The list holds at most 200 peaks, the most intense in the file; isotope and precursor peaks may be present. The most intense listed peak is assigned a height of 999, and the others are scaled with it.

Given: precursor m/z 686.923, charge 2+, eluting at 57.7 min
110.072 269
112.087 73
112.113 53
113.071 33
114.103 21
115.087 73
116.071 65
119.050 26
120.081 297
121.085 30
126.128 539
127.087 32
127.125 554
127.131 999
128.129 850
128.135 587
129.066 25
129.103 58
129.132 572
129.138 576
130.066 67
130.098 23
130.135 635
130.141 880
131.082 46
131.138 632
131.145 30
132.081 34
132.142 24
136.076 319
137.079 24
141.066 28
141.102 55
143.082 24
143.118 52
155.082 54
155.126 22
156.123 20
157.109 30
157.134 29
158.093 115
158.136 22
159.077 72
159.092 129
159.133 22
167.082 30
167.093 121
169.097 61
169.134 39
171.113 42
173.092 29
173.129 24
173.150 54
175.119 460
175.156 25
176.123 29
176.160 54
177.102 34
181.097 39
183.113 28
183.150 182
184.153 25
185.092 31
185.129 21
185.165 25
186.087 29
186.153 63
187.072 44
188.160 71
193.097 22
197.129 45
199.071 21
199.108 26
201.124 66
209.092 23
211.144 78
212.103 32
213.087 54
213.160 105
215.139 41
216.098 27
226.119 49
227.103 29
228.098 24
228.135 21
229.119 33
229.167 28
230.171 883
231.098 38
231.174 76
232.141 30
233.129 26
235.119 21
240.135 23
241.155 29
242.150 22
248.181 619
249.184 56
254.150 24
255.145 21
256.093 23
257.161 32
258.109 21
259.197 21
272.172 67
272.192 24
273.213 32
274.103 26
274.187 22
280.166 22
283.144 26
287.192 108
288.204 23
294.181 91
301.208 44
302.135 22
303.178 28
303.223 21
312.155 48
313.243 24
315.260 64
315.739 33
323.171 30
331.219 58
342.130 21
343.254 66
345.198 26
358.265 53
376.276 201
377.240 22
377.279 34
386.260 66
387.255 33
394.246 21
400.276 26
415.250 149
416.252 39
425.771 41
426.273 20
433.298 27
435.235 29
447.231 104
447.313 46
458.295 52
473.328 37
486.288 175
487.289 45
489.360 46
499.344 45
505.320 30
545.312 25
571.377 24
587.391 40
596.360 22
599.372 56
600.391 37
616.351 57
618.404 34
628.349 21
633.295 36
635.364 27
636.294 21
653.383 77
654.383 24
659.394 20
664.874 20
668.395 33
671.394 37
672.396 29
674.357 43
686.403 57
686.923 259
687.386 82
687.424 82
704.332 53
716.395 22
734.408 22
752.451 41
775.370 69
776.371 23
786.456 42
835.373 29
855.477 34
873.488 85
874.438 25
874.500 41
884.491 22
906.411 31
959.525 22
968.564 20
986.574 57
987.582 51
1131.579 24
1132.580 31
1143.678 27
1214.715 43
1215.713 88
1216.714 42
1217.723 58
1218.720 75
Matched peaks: y1 +R = 175.119, y2 +V = 274.187, y5 +SLI = 587.391, b1 +(tmt)-G = 287.192, b2 +V = 386.260, b3 +L = 499.344, b4 +T = 600.391, b6 +GE = 786.456, b7 +S = 873.488, b8 +L = 986.574, y1-H2O = 157.109, y1-NH3 = 158.093, y2-NH3 = 257.161, b7-H2O = 855.477, b8-H2O = 968.564, a1 = 259.197, a2 = 358.265, prec++ = 686.923, immonium R-NH3 = 112.087, tag ion = 230.171, reporter ion = 126.128, reporter ion = 127.125, reporter ion = 127.131, reporter ion = 128.129, reporter ion = 128.135, reporter ion = 129.132, reporter ion = 129.138, reporter ion = 130.135, reporter ion = 130.141, reporter ion = 131.138, reporter ion = 131.145, reporter ion M+1 = 132.142, y1 M+1 = 176.123, tag ion M+1 = 231.174, prec++ M+1 = 687.424, b8 M+1 = 987.582
Likeliest peptide: (tmt)-GVLTGESLIVR
Chance of being right: 90%
Formula: C58[13C]4H110N15[15N]O18
Intensity explained: 54%
Bonds covered: 9 of 10

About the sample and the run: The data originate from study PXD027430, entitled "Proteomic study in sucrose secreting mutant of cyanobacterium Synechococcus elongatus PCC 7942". The sample material stems from Synechococcus elongatus PCC 7942 = FACHB-805. The sample: strain: PCC 7942. Protease used: trypsin. Which instrument? Q Exactive HF.